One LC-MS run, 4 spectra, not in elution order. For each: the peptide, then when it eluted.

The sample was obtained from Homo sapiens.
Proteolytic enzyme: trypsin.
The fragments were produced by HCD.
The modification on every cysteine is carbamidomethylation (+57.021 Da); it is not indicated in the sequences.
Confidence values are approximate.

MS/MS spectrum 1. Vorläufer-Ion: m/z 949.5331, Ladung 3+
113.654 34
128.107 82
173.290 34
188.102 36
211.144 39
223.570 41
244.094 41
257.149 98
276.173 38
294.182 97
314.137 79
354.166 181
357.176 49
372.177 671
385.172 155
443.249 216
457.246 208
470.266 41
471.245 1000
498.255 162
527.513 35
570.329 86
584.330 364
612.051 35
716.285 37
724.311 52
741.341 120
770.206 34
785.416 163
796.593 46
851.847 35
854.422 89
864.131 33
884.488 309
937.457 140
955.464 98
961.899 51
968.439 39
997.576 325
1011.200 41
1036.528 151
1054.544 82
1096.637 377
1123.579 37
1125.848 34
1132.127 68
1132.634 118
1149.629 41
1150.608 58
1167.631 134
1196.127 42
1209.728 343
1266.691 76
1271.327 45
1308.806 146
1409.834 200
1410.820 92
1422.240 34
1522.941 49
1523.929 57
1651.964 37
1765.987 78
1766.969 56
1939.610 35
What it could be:
1) (+42.01)-ITDVIPSEAINELTVLVLVNTIYFK: 99%
Annotation:
113.654 34 (n/a)
128.107 82 (a1)
173.290 34 (n/a)
188.102 36 (n/a)
211.144 39 (internal-IP)
223.570 41 (n/a)
244.094 41 (internal-NE)
257.149 98 (b2)
276.173 38 (y2-H2O)
294.182 97 (y2)
314.137 79 (internal-PSE)
354.166 181 (b3-H2O)
357.176 49 (internal-INE)
372.177 671 (b3)
385.172 155 (internal-PSEA)
443.249 216 (a4)
457.246 208 (y3)
470.266 41 (n/a)
471.245 1000 (b4)
498.255 162 (internal-PSEAI)
527.513 35 (n/a)
570.329 86 (y4)
584.330 364 (b5)
612.051 35 (n/a)
716.285 37 (n/a)
724.311 52 (n/a)
741.341 120 (n/a)
770.206 34 (n/a)
785.416 163 (y6)
796.593 46 (n/a)
851.847 35 (n/a)
854.422 89 (n/a)
864.131 33 (n/a)
884.488 309 (y7)
937.457 140 (n/a)
955.464 98 (n/a)
961.899 51 (n/a)
968.439 39 (n/a)
997.576 325 (y8)
1011.200 41 (n/a)
1036.528 151 (n/a)
1054.544 82 (n/a)
1096.637 377 (y9)
1123.579 37 (n/a)
1125.848 34 (n/a)
1132.127 68 (y20 2+)
1132.634 118 (y20 2+ 13C)
1149.629 41 (n/a)
1150.608 58 (n/a)
1167.631 134 (n/a)
1196.127 42 (n/a)
1209.728 343 (y10)
1266.691 76 (n/a)
1271.327 45 (n/a)
1308.806 146 (y11)
1409.834 200 (y12)
1410.820 92 (n/a)
1422.240 34 (n/a)
1522.941 49 (y13)
1523.929 57 (n/a)
1651.964 37 (y14)
1765.987 78 (y15)
1766.969 56 (n/a)
1939.610 35 (n/a)
Recorded at 103.1 min

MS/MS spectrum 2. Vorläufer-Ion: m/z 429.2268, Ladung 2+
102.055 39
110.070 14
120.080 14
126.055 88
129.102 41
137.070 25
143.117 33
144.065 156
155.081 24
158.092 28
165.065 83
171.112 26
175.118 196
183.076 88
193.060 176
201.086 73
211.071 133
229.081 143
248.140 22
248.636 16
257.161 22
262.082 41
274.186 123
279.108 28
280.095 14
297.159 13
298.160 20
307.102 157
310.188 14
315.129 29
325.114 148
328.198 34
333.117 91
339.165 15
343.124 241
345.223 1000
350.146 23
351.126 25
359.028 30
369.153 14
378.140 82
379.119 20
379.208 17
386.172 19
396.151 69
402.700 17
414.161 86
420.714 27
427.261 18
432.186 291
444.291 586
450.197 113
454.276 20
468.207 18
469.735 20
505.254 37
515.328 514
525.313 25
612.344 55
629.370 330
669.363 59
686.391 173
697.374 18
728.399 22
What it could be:
1) (+42.01)-EGNAVAVR: 99%
Annotation:
102.055 39 (imm(E))
110.070 14 (n/a)
120.080 14 (n/a)
126.055 88 (n/a)
129.102 41 (n/a)
137.070 25 (n/a)
143.117 33 (internal-AV-CO)
144.065 156 (a1)
155.081 24 (n/a)
158.092 28 (y1-NH3)
165.065 83 (n/a)
171.112 26 (internal-AV)
175.118 196 (y1)
183.076 88 (n/a)
193.060 176 (n/a)
201.086 73 (a2)
211.071 133 (b2-H2O)
229.081 143 (b2)
248.140 22 (n/a)
248.636 16 (n/a)
257.161 22 (y2-NH3)
262.082 41 (n/a)
274.186 123 (y2)
279.108 28 (n/a)
280.095 14 (n/a)
297.159 13 (n/a)
298.160 20 (n/a)
307.102 157 (n/a)
310.188 14 (n/a)
315.129 29 (a3)
325.114 148 (b3-H2O)
328.198 34 (y3-NH3)
333.117 91 (n/a)
339.165 15 (n/a)
343.124 241 (b3)
345.223 1000 (y3)
350.146 23 (n/a)
351.126 25 (n/a)
359.028 30 (n/a)
369.153 14 (n/a)
378.140 82 (n/a)
379.119 20 (n/a)
379.208 17 (n/a)
386.172 19 (n/a)
396.151 69 (b4-H2O)
402.700 17 (n/a)
414.161 86 (b4)
420.714 27 (parent-NH3 2+)
427.261 18 (y4-NH3)
432.186 291 (n/a)
444.291 586 (y4)
450.197 113 (n/a)
454.276 20 (n/a)
468.207 18 (n/a)
469.735 20 (n/a)
505.254 37 (n/a)
515.328 514 (y5)
525.313 25 (n/a)
612.344 55 (y6-NH3)
629.370 330 (y6)
669.363 59 (y7-NH3)
686.391 173 (y7)
697.374 18 (n/a)
728.399 22 (n/a)
Recorded at 21.5 min

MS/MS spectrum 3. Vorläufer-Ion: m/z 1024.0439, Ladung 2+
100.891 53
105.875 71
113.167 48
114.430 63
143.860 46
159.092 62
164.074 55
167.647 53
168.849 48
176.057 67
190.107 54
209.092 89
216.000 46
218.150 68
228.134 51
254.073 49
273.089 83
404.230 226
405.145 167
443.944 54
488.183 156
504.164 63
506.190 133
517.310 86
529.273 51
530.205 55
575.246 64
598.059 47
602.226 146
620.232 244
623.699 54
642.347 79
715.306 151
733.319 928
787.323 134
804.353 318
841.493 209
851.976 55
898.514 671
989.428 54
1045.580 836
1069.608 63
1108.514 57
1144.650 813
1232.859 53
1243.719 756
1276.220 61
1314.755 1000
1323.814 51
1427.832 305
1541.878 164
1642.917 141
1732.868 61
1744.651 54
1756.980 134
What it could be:
1) (+42.01)-M(+15.99)TNTNLAVVFGPNLLWAK: 99%
Annotation:
100.891 53 (n/a)
105.875 71 (n/a)
113.167 48 (n/a)
114.430 63 (n/a)
143.860 46 (n/a)
159.092 62 (imm(W))
164.074 55 (n/a)
167.647 53 (n/a)
168.849 48 (n/a)
176.057 67 (n/a)
190.107 54 (n/a)
209.092 89 (n/a)
216.000 46 (n/a)
218.150 68 (y2)
228.134 51 (internal-NL)
254.073 49 (n/a)
273.089 83 (b2-H2O)
404.230 226 (y3)
405.145 167 (b3)
443.944 54 (n/a)
488.183 156 (b4-H2O)
504.164 63 (n/a)
506.190 133 (b4)
517.310 86 (y4)
529.273 51 (n/a)
530.205 55 (n/a)
575.246 64 (n/a)
598.059 47 (n/a)
602.226 146 (b5-H2O)
620.232 244 (b5)
623.699 54 (n/a)
642.347 79 (n/a)
715.306 151 (b6-H2O)
733.319 928 (b6)
787.323 134 (b7-NH3)
804.353 318 (b7)
841.493 209 (y7)
851.976 55 (n/a)
898.514 671 (y8)
989.428 54 (n/a)
1045.580 836 (y9)
1069.608 63 (n/a)
1108.514 57 (n/a)
1144.650 813 (y10)
1232.859 53 (n/a)
1243.719 756 (y11)
1276.220 61 (n/a)
1314.755 1000 (y12)
1323.814 51 (n/a)
1427.832 305 (y13)
1541.878 164 (y14)
1642.917 141 (y15)
1732.868 61 (n/a)
1744.651 54 (n/a)
1756.980 134 (y16)
Recorded at 89.5 min

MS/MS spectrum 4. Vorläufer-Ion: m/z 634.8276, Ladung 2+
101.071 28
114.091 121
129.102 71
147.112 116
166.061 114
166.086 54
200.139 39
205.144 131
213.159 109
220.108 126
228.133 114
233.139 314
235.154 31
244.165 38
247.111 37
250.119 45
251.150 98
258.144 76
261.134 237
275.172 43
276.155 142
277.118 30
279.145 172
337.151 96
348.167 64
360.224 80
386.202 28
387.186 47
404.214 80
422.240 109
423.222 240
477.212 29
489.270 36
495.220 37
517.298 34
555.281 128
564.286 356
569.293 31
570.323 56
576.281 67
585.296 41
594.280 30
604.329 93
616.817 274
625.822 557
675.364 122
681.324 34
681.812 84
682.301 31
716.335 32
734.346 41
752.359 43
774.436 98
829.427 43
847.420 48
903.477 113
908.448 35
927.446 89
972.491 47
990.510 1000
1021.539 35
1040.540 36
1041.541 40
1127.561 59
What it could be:
1) (+42.01)-VHSEVASLQEK: 99%
Annotation:
101.071 28 (imm(Q))
114.091 121 (a1)
129.102 71 (y1-H2O)
147.112 116 (y1)
166.061 114 (n/a)
166.086 54 (n/a)
200.139 39 (n/a)
205.144 131 (n/a)
213.159 109 (n/a)
220.108 126 (n/a)
228.133 114 (n/a)
233.139 314 (n/a)
235.154 31 (n/a)
244.165 38 (n/a)
247.111 37 (n/a)
250.119 45 (n/a)
251.150 98 (a2)
258.144 76 (y2-H2O)
261.134 237 (b2-H2O)
275.172 43 (n/a)
276.155 142 (y2)
277.118 30 (n/a)
279.145 172 (b2)
337.151 96 (n/a)
348.167 64 (b3-H2O)
360.224 80 (n/a)
386.202 28 (y3-H2O)
387.186 47 (y3-NH3)
404.214 80 (y3)
422.240 109 (n/a)
423.222 240 (n/a)
477.212 29 (b4-H2O)
489.270 36 (n/a)
495.220 37 (b4)
517.298 34 (y4)
555.281 128 (y10-H2O 2+)
564.286 356 (y10 2+)
569.293 31 (n/a)
570.323 56 (n/a)
576.281 67 (b5-H2O)
585.296 41 (n/a)
594.280 30 (n/a)
604.329 93 (y5)
616.817 274 (n/a)
625.822 557 (parent-H2O 2+)
675.364 122 (y6)
681.324 34 (n/a)
681.812 84 (n/a)
682.301 31 (n/a)
716.335 32 (n/a)
734.346 41 (b7-H2O)
752.359 43 (b7)
774.436 98 (y7)
829.427 43 (n/a)
847.420 48 (n/a)
903.477 113 (y8)
908.448 35 (n/a)
927.446 89 (n/a)
972.491 47 (y9-H2O)
990.510 1000 (y9)
1021.539 35 (n/a)
1040.540 36 (n/a)
1041.541 40 (n/a)
1127.561 59 (y10)
Recorded at 29.1 min